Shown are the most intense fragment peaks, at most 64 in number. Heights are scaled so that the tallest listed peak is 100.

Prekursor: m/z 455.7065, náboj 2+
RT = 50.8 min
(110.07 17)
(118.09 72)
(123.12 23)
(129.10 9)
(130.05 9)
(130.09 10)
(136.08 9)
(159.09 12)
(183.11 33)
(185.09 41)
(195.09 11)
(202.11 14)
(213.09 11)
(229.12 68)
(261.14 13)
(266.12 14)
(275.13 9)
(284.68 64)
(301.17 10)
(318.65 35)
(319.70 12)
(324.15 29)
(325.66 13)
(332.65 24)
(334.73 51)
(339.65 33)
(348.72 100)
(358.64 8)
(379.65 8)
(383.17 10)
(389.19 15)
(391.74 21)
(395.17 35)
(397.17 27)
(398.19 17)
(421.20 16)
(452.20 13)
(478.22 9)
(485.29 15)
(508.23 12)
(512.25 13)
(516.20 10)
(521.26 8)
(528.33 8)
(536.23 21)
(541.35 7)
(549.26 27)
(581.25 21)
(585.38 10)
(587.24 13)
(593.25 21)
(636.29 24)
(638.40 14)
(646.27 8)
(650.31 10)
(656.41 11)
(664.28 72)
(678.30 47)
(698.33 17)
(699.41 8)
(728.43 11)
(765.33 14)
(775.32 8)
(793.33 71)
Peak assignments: 118.09 y1 +V | 512.25 y5 | 698.33 y6 +W | 398.19 y7^2 +P | 213.09 b2 +DP | 536.23 b4 +WH | 593.25 b5 +G | 664.28 b6 +A | 332.65 b6^2 | 793.33 b7 +E | 397.17 b7^2 | 229.12 y2-H2O | 389.19 y7-H2O^2 | 646.27 b6-H2O | 775.32 b7-H2O | 185.09 a2 | 508.23 a4 | 636.29 a6 | 765.33 a7 | 266.12 int HGA | 395.17 int HGAE | 421.20 int PWH | 452.20 int WHGA | 478.22 int PWHG | 549.26 int PWHGA | 678.30 int PWHGAE | 110.07 imm H | 159.09 imm W
Leading candidate: DPWHGAEV (confidence 0.99)
Molecular formula: C41H55N11O13
Monoisotopic mass: 909.3981 Da
Share of listed intensity explained: 52%
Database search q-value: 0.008
Protein match: Inter-alpha-trypsin inhibitor heavy chain H1 (ITIH1, P19827)
Protein positions: 878-885
Protein's organism: Homo sapiens
Residues the ladder does not order: none

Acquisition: Sample: Homo sapiens. No protease step here; the peptides were measured undigested. Instrument: Orbitrap Fusion Lumos, HCD.